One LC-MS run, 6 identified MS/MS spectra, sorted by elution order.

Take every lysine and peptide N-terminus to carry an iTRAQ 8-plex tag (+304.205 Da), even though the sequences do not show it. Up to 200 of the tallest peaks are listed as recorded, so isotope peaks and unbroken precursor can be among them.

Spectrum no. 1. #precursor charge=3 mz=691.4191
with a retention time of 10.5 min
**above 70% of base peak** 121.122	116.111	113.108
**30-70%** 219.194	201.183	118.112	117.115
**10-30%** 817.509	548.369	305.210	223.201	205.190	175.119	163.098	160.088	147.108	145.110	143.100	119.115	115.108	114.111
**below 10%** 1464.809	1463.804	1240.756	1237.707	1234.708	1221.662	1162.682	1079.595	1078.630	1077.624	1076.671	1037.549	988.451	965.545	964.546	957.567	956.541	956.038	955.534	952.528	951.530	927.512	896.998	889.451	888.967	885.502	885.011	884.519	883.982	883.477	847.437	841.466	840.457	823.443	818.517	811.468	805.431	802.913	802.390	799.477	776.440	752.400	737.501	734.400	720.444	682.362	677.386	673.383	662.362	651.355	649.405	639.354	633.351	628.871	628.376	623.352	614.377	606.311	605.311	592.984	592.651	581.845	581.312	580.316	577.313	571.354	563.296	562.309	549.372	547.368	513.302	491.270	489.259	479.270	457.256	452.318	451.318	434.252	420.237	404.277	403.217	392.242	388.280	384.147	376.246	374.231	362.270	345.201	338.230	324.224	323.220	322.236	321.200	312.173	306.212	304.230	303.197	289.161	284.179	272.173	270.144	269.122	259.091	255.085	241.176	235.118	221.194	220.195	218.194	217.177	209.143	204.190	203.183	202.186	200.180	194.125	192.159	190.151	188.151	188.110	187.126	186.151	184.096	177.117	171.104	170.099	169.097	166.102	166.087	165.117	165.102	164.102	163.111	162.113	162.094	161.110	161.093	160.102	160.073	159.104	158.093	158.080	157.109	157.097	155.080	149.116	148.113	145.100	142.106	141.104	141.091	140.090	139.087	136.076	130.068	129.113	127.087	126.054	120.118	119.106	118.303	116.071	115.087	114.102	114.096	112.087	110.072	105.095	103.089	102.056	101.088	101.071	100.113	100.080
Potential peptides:
* SSTATAKPATPK: fairly high
Modifications: only the fixed ones
Bond coverage: 11 of 11
Species: Acanthochromis polyacanthus
Observed mass: 2071.235 Da
Order taken from the database: none
Matched peaks: 113.108: reporter; 114.102: reporter; 114.111: reporter; 115.108: reporter; 116.111: reporter; 117.115: reporter; 118.112: reporter; 119.106: reporter; 119.115: reporter; 120.118: reporter; 121.122: reporter; 305.210: cleaved tag; 306.212: cleaved tag iso1; 392.242: b1; 451.318: y1; 452.318: y1 iso1; 479.270: b2; 548.369: y2; 549.372: y2 iso1; 562.309: b3-18; 580.316: b3; 628.376: b7^2; 633.351: b4-18; 649.405: y3; 651.355: b4; 720.444: y4; 734.400: b5-18; 752.400: b5; 805.431: b6-18; 811.468: b11^2; 817.509: y5; 818.517: y5 iso1; 823.443: b6; 1237.707: b7-18

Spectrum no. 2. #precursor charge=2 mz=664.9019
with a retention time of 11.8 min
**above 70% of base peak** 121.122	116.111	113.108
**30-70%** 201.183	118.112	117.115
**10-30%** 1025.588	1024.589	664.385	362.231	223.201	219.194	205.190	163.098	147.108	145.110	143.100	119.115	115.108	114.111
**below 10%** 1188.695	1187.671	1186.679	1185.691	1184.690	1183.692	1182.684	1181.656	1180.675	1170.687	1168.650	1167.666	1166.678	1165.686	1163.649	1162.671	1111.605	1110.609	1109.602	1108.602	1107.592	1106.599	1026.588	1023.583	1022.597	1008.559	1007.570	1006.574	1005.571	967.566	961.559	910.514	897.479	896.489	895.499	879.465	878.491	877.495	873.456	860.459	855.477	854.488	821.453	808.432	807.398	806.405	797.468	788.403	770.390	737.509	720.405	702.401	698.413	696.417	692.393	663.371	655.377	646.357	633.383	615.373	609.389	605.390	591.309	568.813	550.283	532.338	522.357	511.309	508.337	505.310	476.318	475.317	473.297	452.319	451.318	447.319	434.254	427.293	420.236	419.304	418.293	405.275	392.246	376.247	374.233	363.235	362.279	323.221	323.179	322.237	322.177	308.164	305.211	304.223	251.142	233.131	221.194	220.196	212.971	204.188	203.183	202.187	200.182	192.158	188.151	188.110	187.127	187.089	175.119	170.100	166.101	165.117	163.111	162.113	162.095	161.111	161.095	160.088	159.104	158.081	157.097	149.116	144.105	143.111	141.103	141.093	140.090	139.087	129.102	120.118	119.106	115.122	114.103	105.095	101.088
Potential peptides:
* GLGTSTGK: fairly high
Modifications: only the fixed ones
Bond coverage: 7 of 7
Species: Acanthochromis polyacanthus
Observed mass: 1327.789 Da
Order taken from the database: none
Matched peaks: 113.108: reporter; 114.103: reporter; 114.111: reporter; 115.108: reporter; 115.122: reporter; 116.111: reporter; 117.115: reporter; 118.112: reporter; 119.106: reporter; 119.115: reporter; 120.118: reporter; 121.122: reporter; 305.211: cleaved tag; 362.231: b1; 363.235: b1 iso1; 447.319: a2; 451.318: y1; 452.319: y1 iso1; 475.317: b2; 476.318: b2 iso1; 508.337: y2; 532.338: b3; 605.390: a4; 609.389: y3; 615.373: b4-18; 633.383: b4; 696.417: y4; 702.401: b5-18; 720.405: b5; 797.468: y5; 821.453: b6; 854.488: y6; 860.459: b7-18; 967.566: y7

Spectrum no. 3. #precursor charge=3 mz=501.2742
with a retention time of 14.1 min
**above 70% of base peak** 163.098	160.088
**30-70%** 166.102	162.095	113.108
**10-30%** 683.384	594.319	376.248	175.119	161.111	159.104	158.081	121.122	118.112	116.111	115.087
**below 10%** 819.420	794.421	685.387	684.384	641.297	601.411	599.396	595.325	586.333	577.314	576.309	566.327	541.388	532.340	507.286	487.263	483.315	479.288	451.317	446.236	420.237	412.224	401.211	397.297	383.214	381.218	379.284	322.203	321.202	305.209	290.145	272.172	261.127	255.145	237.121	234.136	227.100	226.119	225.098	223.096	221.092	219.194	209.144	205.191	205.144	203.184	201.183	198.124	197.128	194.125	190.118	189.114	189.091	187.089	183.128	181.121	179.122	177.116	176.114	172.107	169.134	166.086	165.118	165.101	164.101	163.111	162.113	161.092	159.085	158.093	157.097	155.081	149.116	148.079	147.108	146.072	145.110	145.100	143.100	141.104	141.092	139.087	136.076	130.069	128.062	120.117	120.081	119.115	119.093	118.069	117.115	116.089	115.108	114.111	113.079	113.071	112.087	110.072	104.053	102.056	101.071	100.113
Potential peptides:
* AMSPQPVSQPR: high
Modifications: only the fixed ones
Bond coverage: 8 of 10
Species: Acanthochromis polyacanthus
Observed mass: 1500.801 Da
Order taken from the database: P4-Q5, S8-Q9
Matched peaks: 101.071: Q immonium; 104.053: M immonium; 112.087: R-17 immonium; 113.108: reporter; 114.111: reporter; 115.108: reporter; 116.111: reporter; 117.115: reporter; 118.112: reporter; 119.115: reporter; 120.117: reporter; 121.122: reporter; 158.093: y1-17; 175.119: y1; 255.145: y2-17; 272.172: y2; 376.248: b1; 446.236: y8-17^2; 479.288: a2; 487.263: y4; 507.286: b2; 566.327: a3; 576.309: b3-18; 577.314: b3-18 iso1; 586.333: y5; 594.319: b3; 595.325: b3 iso1; 683.384: y6; 684.384: y6 iso1; 685.387: y6 iso2; 794.421: y7-17

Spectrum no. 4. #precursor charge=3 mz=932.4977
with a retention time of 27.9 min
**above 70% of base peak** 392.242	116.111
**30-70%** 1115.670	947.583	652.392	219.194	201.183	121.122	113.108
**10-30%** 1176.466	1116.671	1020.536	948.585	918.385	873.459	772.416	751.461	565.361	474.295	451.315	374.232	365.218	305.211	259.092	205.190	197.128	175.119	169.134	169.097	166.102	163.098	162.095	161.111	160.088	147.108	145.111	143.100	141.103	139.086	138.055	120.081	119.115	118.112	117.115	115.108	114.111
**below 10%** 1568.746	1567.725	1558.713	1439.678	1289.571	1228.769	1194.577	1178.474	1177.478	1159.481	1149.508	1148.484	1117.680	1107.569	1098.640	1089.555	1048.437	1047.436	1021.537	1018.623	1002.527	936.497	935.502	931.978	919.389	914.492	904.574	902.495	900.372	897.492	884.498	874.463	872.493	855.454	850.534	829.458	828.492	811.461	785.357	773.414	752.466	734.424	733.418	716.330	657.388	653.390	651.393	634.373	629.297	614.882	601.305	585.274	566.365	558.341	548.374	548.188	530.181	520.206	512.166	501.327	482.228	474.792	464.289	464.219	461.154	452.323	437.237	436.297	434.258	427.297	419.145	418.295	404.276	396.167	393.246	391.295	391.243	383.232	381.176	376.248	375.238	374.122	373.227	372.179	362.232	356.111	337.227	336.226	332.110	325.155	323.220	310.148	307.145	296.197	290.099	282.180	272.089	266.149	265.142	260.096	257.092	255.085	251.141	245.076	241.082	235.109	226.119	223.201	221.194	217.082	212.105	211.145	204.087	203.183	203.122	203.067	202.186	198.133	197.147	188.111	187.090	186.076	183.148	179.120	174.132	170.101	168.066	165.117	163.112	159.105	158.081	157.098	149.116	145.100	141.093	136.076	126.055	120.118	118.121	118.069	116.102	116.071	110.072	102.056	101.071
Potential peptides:
* SPPADTFSSDEELPAPVVSNK: fairly high
Modifications: only the fixed ones
Bond coverage: 16 of 20
Species: Acanthochromis polyacanthus
Observed mass: 2794.471 Da
Order taken from the database: P2-A4, D10-E12
Matched peaks: 102.056: E immonium; 113.108: reporter; 114.111: reporter; 115.108: reporter; 116.102: reporter; 116.111: reporter; 117.115: reporter; 118.112: reporter; 118.121: reporter; 119.115: reporter; 120.118: reporter; 121.122: reporter; 266.149: internal-PPA; 272.089: internal-SSD-18; 282.180: internal-LPA; 290.099: internal-SSD; 296.197: internal-PVV; 305.211: cleaved tag; 332.110: internal-SDE; 356.111: internal-DEE-18; 365.218: internal-PAPV; 372.179: internal-EEL; 374.122: internal-DEE; 381.176: internal-PPAD; 383.232: internal-PVVS; 392.242: b1; 393.246: b1 iso1; 451.315: y1; 461.154: internal-SDEE; 464.289: internal-PAPVV; 474.295: y6^2; 474.792: y6^2 iso1; 482.228: internal-PPADT; 558.341: y8^2; 565.361: y2; 566.365: y2 iso1; 614.882: y9^2; 629.297: internal-PPADTF; 634.373: y3-18; 652.392: y3; 653.390: y3 iso1; 657.388: b4; 751.461: y4; 752.466: y4 iso1; 772.416: b5; 773.414: b5 iso1; 850.534: y5; 855.454: b6-18; 873.459: b6; 874.463: b6 iso1; 947.583: y6; 948.585: y6 iso1; 1002.527: b7-18; 1018.623: y7; 1020.536: b7; 1021.537: b7 iso1; 1089.555: b8-18; 1098.640: y8-17; 1107.569: b8; 1115.670: y8; 1116.671: y8 iso1; 1117.680: y8 iso2; 1194.577: b9; 1228.769: y9; 1567.725: b12

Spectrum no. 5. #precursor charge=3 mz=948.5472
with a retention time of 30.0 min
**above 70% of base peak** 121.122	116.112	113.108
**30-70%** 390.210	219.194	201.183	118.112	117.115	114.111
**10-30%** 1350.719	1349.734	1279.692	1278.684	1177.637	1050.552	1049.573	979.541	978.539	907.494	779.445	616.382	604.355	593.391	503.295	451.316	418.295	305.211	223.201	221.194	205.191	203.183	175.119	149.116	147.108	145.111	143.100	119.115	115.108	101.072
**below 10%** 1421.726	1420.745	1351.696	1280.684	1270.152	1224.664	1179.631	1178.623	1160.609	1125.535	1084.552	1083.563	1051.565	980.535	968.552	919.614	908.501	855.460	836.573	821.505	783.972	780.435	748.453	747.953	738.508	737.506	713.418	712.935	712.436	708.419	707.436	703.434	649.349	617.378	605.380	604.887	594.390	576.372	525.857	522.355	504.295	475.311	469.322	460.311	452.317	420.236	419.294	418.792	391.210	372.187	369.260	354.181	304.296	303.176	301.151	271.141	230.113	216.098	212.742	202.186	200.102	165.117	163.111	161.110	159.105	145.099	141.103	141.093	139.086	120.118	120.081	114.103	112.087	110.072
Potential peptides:
* KVTITGSQAATQAAQYLISQR: high
Modifications: only the fixed ones
Bond coverage: 19 of 20
Observed mass: 2842.620 Da
Order taken from the database: S7-Q8
Matched peaks: 101.072: Q immonium; 112.087: R-17 immonium; 113.108: reporter; 114.103: reporter; 114.111: reporter; 115.108: reporter; 116.112: reporter; 117.115: reporter; 118.112: reporter; 119.115: reporter; 120.118: reporter; 121.122: reporter; 175.119: y1; 271.141: internal-QAA; 301.151: internal-ATQ; 303.176: y2; 305.211: cleaved tag; 369.260: b1^2; 372.187: internal-QAAT; 390.210: y3; 391.210: y3 iso1; 460.311: b3-18^2; 469.322: b3^2; 503.295: y4; 504.295: y4 iso1; 525.857: b4^2; 576.372: b5^2; 604.887: b6^2; 616.382: y5; 703.434: b8-18^2; 712.436: b8^2; 712.935: b8^2 iso1; 737.506: b1; 738.508: b1 iso1; 747.953: b9^2; 748.453: b9^2 iso1; 779.445: y6; 836.573: b2; 907.494: y7; 908.501: y7 iso1; 919.614: b3-18; 978.539: y8; 979.541: y8 iso1; 1049.573: y9; 1160.609: y10-17; 1177.637: y10; 1278.684: y11; 1279.692: y11 iso1; 1349.734: y12; 1420.745: y13

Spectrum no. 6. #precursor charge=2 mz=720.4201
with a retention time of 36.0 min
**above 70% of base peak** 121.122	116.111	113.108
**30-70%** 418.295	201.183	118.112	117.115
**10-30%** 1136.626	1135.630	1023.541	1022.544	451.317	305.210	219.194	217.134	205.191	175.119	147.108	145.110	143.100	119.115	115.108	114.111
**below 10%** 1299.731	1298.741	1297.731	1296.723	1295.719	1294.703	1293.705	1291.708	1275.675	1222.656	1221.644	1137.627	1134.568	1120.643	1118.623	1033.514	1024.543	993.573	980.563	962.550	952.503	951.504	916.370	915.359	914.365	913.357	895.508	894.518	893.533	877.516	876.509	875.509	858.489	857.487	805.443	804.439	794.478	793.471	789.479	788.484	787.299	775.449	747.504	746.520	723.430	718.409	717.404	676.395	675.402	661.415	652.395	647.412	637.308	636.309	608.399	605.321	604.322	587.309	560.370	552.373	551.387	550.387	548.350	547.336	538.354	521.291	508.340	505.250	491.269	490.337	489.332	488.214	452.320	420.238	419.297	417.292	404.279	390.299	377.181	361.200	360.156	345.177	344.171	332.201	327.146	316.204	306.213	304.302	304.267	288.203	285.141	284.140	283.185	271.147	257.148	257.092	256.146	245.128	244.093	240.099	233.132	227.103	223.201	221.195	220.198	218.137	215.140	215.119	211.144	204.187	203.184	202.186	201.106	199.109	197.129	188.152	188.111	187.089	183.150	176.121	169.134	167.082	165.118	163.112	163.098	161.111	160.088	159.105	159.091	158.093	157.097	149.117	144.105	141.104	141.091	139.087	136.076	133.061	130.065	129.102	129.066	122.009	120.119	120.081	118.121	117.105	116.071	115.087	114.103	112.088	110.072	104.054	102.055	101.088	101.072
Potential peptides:
* LAFSLGSVWR: high
Modifications: only the fixed ones
Bond coverage: 9 of 9
Observed mass: 1438.826 Da
Order taken from the database: none
Matched peaks: 112.088: R-17 immonium; 113.108: reporter; 114.103: reporter; 114.111: reporter; 115.108: reporter; 116.111: reporter; 117.105: reporter; 117.115: reporter; 118.112: reporter; 118.121: reporter; 119.115: reporter; 120.119: reporter; 121.122: reporter; 158.093: y1-17; 159.091: W immonium; 175.119: y1; 176.121: y1 iso1; 344.171: y2-17; 345.177: internal-SLGS; 361.200: y2; 390.299: a1; 418.295: b1; 419.297: b1 iso1; 489.332: b2; 490.337: b2 iso1; 604.322: y5; 605.321: y5 iso1; 608.399: a3; 717.404: y6; 718.409: y6 iso1; 723.430: b4; 804.439: y7; 805.443: y7 iso1; 893.533: b6; 951.504: y8; 952.503: y8 iso1; 962.550: b7-18; 980.563: b7; 1022.544: y9; 1023.541: y9 iso1; 1024.543: y9 iso2

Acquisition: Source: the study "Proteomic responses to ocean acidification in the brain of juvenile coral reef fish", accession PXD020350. The sample originates from Acanthochromis polyacanthus. The sample: material: whole brain; time: juvenile, 5 weeks old; extract: protein, tryptic peptides, SCX fractionated; mixed channels: control and elevated CO2 (short-term, long-term, inter-generational) for sensitive and tolerant parental phenotypes. The digest was prepared with trypsin. The instrument in this experiment was Q Exactive HF.